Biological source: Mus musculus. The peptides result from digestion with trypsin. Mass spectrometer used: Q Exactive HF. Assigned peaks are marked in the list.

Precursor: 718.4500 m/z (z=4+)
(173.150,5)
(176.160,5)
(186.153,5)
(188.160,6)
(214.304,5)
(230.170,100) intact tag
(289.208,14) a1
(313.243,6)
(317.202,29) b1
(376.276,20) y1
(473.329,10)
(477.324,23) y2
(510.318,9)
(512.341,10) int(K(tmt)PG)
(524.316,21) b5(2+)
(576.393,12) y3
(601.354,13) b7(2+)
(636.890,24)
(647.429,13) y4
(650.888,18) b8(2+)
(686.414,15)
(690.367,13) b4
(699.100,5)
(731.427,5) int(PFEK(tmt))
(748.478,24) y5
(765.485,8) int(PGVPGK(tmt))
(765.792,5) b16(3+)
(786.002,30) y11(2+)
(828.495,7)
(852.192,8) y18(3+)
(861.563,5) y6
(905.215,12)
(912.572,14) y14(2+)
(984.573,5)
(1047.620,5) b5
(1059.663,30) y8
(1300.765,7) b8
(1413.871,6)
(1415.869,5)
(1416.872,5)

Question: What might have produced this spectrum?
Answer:
- (tmt)-SPFEK(tmt)PGVPGK(tmt)PTITAVTK(tmt)	0.90

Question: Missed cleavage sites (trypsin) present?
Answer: Missed sites: 0.